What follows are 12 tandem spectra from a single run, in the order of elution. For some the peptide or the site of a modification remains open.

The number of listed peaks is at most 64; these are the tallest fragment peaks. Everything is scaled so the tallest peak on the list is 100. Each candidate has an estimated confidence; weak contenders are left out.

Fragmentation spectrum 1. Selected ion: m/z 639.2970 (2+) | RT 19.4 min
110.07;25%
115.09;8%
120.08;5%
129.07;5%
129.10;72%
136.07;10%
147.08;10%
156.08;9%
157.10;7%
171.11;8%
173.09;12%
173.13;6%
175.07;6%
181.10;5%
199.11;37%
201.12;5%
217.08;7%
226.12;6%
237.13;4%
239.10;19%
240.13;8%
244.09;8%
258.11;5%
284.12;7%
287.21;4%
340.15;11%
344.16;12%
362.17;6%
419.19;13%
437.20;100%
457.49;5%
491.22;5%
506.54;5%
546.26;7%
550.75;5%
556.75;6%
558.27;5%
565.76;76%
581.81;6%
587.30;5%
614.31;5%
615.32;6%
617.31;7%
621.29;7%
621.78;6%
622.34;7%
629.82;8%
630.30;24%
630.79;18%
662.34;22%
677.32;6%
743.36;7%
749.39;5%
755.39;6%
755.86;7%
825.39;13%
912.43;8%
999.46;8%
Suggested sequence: no confident match
Measured neutral mass: 1276.579 Da

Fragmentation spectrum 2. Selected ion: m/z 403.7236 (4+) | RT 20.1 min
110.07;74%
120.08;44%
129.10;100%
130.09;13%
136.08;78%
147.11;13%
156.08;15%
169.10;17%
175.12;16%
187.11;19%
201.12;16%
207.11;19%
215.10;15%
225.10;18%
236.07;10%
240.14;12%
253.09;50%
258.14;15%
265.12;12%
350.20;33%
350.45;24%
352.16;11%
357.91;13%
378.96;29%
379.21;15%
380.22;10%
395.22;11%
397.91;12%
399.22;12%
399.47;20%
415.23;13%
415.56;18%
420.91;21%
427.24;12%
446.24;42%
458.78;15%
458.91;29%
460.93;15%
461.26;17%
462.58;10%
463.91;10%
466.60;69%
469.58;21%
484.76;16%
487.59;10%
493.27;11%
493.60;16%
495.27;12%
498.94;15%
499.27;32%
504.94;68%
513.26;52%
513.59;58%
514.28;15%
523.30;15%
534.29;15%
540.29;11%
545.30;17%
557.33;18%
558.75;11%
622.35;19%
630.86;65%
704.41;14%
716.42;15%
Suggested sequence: VDHFNRIGKVGNQK (confidence 0.98)
Chemical formula: C70H114N24O20
Cleavages seen: 7 of 13
Taxon: Homo sapiens
Measured neutral mass: 1610.865 Da
Order not shown by the fragments: N5-K9, G11-Q13
Ions assigned: 129.10 (y1-H2O), 110.07 (imm. H), 466.60 (y12³⁺), 504.94 (y13³⁺), 630.86 (y11²⁺), 120.08 (imm. F), 446.24 (y4), 350.20 (y12⁴⁺), 378.96 (y13⁴⁺), 350.45 (y12⁴⁺ iso1), 399.47 (p-NH3⁴⁺), 622.35 (y11-NH3²⁺), 187.11 (a2), 557.33 (y10²⁺), 545.30 (y5), 534.29 (b9²⁺), 379.21 (y13⁴⁺ iso1), 258.14 (y2-NH3), 215.10 (b2), 130.09 (y1-NH3), 147.11 (y1), 399.22 (p-H2O⁴⁺), 352.16 (b3)

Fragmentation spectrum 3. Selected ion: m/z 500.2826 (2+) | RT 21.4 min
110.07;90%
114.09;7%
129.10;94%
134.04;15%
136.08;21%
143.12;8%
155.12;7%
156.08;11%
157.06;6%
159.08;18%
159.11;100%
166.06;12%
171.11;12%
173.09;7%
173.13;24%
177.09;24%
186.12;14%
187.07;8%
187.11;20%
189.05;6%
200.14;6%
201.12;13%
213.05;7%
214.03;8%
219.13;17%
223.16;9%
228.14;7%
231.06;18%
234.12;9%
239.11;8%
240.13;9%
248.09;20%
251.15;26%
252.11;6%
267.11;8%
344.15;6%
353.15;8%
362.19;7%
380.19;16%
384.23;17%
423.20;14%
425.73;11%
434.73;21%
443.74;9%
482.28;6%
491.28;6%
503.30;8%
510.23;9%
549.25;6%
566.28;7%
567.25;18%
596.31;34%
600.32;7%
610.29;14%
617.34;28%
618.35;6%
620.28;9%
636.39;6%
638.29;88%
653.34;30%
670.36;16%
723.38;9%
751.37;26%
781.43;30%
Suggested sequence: RLNPDGKSI (confidence 0.85)
Chemical formula: C42H74N14O14
Cleavages seen: 5 of 8
Taxon: Homo sapiens
Measured neutral mass: 998.551 Da
Order not shown by the fragments: R1-N3, P4-D5
Ions assigned: 596.31 (b5), 653.34 (b6), 781.43 (b7), 434.73 (b8²⁺), 384.23 (b3), 219.13 (y2), 201.12 (y2-H2O), 425.73 (b8-H2O²⁺), 114.09 (y1-H2O), 491.28 (p-H2O²⁺)
Another precursor seems to contribute: DAVHSGALND [z=2] - 134.04 (y1), 187.07 (b2), 248.09 (y2), 423.20 (b4), 510.23 (b5), 567.25 (b6), 638.29 (b7), 751.37 (b8)

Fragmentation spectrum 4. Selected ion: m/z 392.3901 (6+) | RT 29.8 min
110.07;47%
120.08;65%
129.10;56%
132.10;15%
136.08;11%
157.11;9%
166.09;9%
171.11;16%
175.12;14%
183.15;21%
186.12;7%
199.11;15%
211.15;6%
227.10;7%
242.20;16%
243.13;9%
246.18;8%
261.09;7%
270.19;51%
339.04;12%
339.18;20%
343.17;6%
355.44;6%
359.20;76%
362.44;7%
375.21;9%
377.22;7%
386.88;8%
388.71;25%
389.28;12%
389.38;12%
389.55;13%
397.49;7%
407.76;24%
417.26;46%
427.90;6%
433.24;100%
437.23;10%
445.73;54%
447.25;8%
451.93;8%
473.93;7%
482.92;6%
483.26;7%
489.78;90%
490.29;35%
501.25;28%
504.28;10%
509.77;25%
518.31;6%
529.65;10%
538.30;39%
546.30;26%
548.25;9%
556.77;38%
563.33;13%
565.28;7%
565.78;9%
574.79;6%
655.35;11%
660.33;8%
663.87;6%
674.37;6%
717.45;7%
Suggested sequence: no reliable match
Measured neutral mass: 2348.297 Da

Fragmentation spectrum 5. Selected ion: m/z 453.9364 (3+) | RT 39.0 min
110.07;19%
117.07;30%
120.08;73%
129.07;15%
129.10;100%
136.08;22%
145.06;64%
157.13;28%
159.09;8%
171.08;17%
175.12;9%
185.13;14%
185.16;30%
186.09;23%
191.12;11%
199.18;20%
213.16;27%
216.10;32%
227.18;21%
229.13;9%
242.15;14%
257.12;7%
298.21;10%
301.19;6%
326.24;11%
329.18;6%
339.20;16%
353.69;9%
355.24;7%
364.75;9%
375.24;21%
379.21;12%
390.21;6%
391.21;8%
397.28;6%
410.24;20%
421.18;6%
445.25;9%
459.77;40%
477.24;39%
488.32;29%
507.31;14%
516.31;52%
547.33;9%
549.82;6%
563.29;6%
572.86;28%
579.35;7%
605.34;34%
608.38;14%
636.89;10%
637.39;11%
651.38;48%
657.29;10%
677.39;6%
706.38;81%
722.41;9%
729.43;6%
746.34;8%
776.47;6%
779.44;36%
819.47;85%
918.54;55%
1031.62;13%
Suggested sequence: SGAIIVLTKSGRSA (confidence 0.99)
Chemical formula: C58H106N18O19
Cleavages seen: 10 of 13
Taxon: Homo sapiens
Measured neutral mass: 1358.787 Da
Order not shown by the fragments: G11-A14
Ions assigned: 819.47 (y8), 706.38 (y7), 145.06 (b2), 918.54 (y9), 516.31 (y10²⁺), 459.77 (y9²⁺), 477.24 (y5), 605.34 (y6), 216.10 (b3), 117.07 (a2), 185.16 (internal IV-CO), 572.86 (y11²⁺), 157.13 (internal AI-CO), 213.16 (internal IV), 227.18 (internal II), 199.18 (internal II-CO), 410.24 (y8²⁺), 129.07 (internal GA), 242.15 (internal GAI), 185.13 (internal AI), 608.38 (y12²⁺), 507.31 (y10-H2O²⁺), 1031.62 (y10), 637.39 (y13²⁺ iso1), 326.24 (internal IIV), 298.21 (internal AII), 636.89 (y13²⁺), 353.69 (y7²⁺), 355.24 (internal GAII), 390.21 (y4), 301.19 (a4), 397.28 (internal AIIV), 329.18 (b4)

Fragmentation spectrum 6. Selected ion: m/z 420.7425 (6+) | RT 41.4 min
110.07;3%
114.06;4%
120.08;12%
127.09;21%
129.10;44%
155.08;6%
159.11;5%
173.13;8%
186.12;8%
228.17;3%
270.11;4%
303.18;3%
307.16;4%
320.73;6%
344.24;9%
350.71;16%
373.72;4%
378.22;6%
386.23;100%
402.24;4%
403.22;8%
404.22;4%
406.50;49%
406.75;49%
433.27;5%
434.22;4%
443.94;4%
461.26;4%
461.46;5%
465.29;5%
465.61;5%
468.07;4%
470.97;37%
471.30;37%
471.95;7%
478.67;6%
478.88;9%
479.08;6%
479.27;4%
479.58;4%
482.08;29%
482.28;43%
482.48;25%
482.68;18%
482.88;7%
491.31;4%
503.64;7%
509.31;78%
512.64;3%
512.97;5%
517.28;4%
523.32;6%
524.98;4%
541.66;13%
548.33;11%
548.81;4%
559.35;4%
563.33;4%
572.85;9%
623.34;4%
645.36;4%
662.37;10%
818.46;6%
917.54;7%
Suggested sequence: no peptide assigned
Measured neutral mass: 2518.411 Da

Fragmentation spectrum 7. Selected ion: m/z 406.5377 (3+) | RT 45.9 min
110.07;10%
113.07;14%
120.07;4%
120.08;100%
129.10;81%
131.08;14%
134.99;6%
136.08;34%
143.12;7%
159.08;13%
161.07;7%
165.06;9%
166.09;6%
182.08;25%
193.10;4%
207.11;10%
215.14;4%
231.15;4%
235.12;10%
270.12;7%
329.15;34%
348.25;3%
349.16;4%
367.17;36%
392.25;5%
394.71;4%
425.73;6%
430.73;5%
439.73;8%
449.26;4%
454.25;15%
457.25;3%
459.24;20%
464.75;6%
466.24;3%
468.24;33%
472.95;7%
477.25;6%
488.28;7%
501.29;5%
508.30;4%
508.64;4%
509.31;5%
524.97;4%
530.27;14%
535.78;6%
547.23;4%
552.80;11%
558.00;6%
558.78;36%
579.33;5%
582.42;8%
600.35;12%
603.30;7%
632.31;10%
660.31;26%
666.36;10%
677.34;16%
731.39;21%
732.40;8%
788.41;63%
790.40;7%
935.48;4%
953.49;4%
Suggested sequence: TGMDRSLKFY (confidence 0.98)
Chemical formula: C54H84N14O16S
Cleavages seen: 6 of 9
Taxon: Homo sapiens
Measured neutral mass: 1216.591 Da
Order not shown by the fragments: D4-L7
Ions assigned: 120.08 (imm. F), 558.78 (y9²⁺), 136.08 (imm. Y), 329.15 (y2), 182.08 (y1), 530.27 (y8²⁺), 131.08 (a2), 159.08 (b2), 464.75 (y7²⁺), 457.25 (y3)

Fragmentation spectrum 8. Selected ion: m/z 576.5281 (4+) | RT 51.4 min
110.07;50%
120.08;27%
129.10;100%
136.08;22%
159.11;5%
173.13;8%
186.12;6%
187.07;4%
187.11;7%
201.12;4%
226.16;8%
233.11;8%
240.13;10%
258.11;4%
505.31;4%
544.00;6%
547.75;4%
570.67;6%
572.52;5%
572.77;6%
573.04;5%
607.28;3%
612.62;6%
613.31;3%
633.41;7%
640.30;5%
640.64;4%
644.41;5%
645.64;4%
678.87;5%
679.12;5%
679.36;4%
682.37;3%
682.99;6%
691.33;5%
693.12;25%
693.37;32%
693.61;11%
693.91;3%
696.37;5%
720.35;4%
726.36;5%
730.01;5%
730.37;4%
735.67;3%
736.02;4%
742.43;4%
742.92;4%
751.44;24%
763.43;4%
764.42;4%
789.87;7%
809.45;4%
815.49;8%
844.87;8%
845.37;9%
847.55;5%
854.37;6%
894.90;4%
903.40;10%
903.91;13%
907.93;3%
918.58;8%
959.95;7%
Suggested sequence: no peptide assigned
Measured neutral mass: 2302.083 Da

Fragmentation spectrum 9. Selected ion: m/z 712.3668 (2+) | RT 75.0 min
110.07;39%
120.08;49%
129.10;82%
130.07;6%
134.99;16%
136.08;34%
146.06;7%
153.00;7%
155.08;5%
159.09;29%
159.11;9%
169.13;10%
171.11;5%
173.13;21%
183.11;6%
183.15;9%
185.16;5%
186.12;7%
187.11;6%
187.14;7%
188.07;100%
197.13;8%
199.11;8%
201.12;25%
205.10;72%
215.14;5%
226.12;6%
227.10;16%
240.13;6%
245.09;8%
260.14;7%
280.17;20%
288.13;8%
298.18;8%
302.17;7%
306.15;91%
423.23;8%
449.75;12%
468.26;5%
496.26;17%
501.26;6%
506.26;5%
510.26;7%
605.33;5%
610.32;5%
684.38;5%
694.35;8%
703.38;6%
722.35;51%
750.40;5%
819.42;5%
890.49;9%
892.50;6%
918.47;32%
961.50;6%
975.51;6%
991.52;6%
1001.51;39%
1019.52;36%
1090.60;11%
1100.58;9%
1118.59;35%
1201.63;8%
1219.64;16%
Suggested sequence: no confident match
Measured neutral mass: 1422.719 Da

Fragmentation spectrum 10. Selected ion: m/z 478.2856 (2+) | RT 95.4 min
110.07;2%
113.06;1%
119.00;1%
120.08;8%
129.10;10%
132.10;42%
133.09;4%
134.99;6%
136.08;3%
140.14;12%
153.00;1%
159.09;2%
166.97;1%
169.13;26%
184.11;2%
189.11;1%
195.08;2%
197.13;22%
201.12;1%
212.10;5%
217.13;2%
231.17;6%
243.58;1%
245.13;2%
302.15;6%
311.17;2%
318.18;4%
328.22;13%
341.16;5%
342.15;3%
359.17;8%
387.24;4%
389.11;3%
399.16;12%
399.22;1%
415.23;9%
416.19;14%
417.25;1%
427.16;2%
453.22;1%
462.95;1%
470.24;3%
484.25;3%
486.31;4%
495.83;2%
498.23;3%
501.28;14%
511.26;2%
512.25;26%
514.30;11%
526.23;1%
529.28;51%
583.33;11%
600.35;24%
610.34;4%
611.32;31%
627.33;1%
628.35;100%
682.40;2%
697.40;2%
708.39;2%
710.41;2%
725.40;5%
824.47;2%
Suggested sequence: NPFGLVPVL (confidence 0.98)
Chemical formula: C47H74N10O11
Cleavages seen: 7 of 8
Taxon: Homo sapiens
Measured neutral mass: 954.557 Da
Order not shown by the fragments: N1-P2
Ions assigned: 628.35 (b6), 529.28 (b5), 132.10 (y1), 611.32 (b6-NH3), 169.13 (internal VP-CO), 512.25 (b5-NH3), 600.35 (a6), 197.13 (internal VP), 501.28 (a5), 416.19 (b4), 328.22 (y3), 399.16 (b4-NH3), 514.30 (internal PFGLV), 415.23 (internal PFGL), 359.17 (b3), 120.08 (imm. F), 302.15 (internal PFG), 231.17 (y2), 212.10 (b2), 341.16 (b3-H2O), 725.40 (b7), 318.18 (internal FGL), 610.34 (b6-H2O), 342.15 (b3-NH3), 824.47 (b8), 217.13 (internal PF-CO), 195.08 (b2-NH3), 184.11 (a2), 511.26 (b5-H2O), 697.40 (a7), 245.13 (internal PF)

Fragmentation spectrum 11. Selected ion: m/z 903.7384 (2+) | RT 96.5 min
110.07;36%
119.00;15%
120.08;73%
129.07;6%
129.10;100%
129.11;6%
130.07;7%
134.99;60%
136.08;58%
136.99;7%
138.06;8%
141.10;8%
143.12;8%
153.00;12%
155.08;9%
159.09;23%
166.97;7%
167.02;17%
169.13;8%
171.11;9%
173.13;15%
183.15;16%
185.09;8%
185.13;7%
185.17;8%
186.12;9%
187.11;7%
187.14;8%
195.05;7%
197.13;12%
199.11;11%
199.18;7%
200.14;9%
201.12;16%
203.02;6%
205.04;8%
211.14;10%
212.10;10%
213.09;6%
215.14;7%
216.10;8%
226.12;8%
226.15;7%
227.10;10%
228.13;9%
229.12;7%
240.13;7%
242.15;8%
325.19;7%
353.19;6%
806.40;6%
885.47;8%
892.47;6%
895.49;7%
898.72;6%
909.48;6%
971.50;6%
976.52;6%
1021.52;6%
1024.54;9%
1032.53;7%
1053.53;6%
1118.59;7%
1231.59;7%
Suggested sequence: none found
Measured neutral mass: 1805.462 Da

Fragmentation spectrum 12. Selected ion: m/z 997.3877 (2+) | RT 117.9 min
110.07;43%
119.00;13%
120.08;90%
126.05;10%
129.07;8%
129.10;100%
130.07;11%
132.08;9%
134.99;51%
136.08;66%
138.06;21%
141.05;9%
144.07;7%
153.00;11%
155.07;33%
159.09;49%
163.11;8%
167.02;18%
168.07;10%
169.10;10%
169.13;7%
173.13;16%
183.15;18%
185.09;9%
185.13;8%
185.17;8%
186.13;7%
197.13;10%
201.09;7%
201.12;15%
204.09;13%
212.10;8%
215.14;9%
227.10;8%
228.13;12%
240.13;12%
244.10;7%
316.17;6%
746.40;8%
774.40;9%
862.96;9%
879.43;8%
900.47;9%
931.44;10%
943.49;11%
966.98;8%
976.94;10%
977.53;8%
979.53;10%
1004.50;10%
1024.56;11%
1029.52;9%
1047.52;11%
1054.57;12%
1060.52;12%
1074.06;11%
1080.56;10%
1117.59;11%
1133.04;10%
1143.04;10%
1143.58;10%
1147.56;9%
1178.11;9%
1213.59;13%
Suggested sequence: none found
Measured neutral mass: 1992.761 Da

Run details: The study covers Escherichia coli and Homo sapiens. Conditions of this sample: strain: A549; material: cells. Digestion: none; peptides measured without protease treatment. Recorded with HCD fragmentation (instrument: Orbitrap Exploris 480).